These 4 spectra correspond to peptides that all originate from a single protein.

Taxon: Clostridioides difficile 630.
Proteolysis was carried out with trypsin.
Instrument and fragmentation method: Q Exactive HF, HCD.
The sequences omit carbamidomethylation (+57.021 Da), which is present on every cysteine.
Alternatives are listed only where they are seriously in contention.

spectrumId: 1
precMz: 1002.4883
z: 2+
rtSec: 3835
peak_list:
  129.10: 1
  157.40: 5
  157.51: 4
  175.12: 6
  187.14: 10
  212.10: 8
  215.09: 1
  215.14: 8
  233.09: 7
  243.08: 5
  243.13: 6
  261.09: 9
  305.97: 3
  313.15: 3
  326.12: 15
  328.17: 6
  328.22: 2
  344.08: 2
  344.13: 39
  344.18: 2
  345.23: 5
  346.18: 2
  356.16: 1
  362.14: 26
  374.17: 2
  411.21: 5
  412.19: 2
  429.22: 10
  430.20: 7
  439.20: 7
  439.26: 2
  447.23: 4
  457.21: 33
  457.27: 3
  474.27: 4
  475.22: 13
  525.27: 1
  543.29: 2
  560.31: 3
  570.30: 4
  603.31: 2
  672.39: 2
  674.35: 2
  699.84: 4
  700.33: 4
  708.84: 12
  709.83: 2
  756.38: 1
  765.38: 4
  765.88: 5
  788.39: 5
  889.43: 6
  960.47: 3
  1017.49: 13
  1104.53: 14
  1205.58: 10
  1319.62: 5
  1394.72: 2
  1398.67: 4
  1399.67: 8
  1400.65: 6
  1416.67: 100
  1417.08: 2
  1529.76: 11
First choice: EMTILPNTSGATNAEEAVR
Match confidence: 0.99
Peak identities: 1416.67 [y14+]; 344.13 [b3-H2O+]; 457.21 [b4-H2O+]; 362.14 [b3+]; 1104.53 [y11+]; 1017.49 [y10+]; 475.22 [b4+]; 708.84 [y14++]; 1529.76 [y15+]; 187.14 [internal-TI-CO]; 1205.58 [y12+]; 261.09 [b2+]; 215.14 [internal-TI]; 212.10 [internal-PN]; 233.09 [a2+]; 889.43 [y8+]; 328.17 [internal-MTI-H2O]; 175.12 [y1+]; 1319.62 [y13+]; 765.88 [y15++ iso1]; 243.08 [b2-H2O+]; 345.23 [y3+]; 788.39 [y7+]; 699.84 [y14-H2O++]; 765.38 [y15++]; 474.27 [y4+]; 700.33 [y14-NH3++]; 447.23 [a4+]; 570.30 [b5-H2O+]; 1398.67 [y14-H2O+]; 960.47 [y9+]; 313.15 [internal-PNT]; 328.22 [internal-TIL]; 603.31 [y5+]; 346.18 [internal-MTI]; 674.35 [y6+]; 756.38 [y15-H2O++]

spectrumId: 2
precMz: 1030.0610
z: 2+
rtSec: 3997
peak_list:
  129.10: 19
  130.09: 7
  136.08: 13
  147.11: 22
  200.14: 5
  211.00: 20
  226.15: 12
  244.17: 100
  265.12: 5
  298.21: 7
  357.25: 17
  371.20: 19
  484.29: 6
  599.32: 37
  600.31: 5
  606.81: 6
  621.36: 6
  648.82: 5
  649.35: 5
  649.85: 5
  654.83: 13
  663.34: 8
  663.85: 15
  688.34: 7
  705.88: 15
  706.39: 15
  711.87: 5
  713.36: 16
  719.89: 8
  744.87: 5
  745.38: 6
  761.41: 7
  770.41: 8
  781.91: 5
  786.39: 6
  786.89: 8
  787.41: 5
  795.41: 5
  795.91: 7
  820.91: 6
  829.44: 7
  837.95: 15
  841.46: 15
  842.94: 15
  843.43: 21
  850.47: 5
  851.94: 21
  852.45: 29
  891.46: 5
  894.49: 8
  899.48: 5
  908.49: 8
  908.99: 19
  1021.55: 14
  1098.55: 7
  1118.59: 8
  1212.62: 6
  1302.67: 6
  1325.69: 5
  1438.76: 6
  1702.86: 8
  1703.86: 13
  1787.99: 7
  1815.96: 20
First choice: RVDLDNKQENILTYIPK
Match confidence: 0.99
Peak identities: 244.17 [y2+]; 599.32 [b5+]; 147.11 [y1+]; 851.94 [b14++]; 843.43 [b14-NH3++]; 1815.96 [b15+]; 129.10 [y1-H2O+]; 371.20 [b3+]; 357.25 [y3+]; 713.36 [b6+]; 842.94 [b14-H2O++]; 841.46 [b7+]; 1021.55 [precursor-NH3++]; 1703.86 [b14+ iso1]; 136.08 [Imm-Y]; 654.83 [b11-NH3++]; 226.15 [y2-H2O+]; 1702.86 [b14+]; 770.41 [b13++]; 663.34 [b11++]; 908.49 [b15++]; 719.89 [b12++]; 130.09 [y1-NH3+]; 761.41 [b13-H2O++]; 1098.55 [b9+]; 621.36 [y5+]; 606.81 [b10++]; 484.29 [b4+]; 1438.76 [b12+]; 265.12 [internal-TY]; 1325.69 [b11+]; 899.48 [b15-H2O++]

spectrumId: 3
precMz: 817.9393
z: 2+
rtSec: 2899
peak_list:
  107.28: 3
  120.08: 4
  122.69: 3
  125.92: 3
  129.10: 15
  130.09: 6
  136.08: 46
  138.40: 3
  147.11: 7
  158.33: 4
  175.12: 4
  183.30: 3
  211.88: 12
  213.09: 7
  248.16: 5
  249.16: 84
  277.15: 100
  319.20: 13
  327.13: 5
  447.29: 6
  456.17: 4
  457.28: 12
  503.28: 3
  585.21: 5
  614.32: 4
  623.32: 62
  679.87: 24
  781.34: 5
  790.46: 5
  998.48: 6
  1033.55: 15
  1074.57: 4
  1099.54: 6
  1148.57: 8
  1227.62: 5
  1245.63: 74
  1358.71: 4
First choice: YLLPDNEETIKATK
Match confidence: 0.99
Peak identities: 277.15 [b2+]; 249.16 [a2+]; 1245.63 [y11+]; 623.32 [y11++]; 136.08 [Imm-Y]; 679.87 [y12++]; 129.10 [y1-H2O+]; 1033.55 [y9+]; 319.20 [y3+]; 1148.57 [y10+]; 147.11 [y1+]; 213.09 [internal-PD]; 130.09 [y1-NH3+]; 447.29 [y4+]; 248.16 [y2+]; 327.13 [internal-PDN]; 1227.62 [y11-H2O+]; 790.46 [y7+]; 614.32 [y11-H2O++]; 456.17 [internal-PDNE]; 1358.71 [y12+]

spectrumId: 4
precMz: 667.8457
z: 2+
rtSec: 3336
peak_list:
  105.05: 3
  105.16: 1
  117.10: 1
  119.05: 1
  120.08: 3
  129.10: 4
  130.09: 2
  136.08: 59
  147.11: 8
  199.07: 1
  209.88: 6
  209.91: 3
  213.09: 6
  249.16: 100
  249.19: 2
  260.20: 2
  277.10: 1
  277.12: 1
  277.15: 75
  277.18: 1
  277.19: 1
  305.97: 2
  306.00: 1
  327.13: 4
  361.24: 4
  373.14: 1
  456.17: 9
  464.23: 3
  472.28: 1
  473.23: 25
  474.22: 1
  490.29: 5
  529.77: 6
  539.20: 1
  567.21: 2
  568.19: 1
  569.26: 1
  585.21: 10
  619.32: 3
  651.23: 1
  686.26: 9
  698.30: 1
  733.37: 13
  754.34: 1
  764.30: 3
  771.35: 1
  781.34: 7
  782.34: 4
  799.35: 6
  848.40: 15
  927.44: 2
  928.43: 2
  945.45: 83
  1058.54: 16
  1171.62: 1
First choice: YLLPDNEETIK
Match confidence: 0.99
Peak identities: 249.16 [a2+]; 945.45 [y8+]; 277.15 [b2+]; 136.08 [Imm-Y]; 473.23 [y8++]; 1058.54 [y9+]; 848.40 [y7+]; 733.37 [y6+]; 585.21 [internal-PDNEE]; 456.17 [internal-PDNE]; 686.26 [internal-PDNEET]; 147.11 [y1+]; 213.09 [internal-PD]; 529.77 [y9++]; 490.29 [y4+]; 361.24 [y3+]; 327.13 [internal-PDN]; 129.10 [y1-H2O+]; 464.23 [y8-H2O++]; 260.20 [y2+]; 927.44 [y8-H2O+]; 928.43 [y8-NH3+]; 130.09 [y1-NH3+]; 373.14 [internal-NEE]; 1171.62 [y10+]; 472.28 [y4-H2O+]

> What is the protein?
Thiazole synthase (thiG, Q186R1).

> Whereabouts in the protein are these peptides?
RVDLDNKQENILTYIPK (46-62), EMTILPNTSGATNAEEAVR (63-81), YLLPDNEETIK (105-115), YLLPDNEETIKATK (105-118).

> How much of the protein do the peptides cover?
Residue count: 50 covered of 256 total (20%).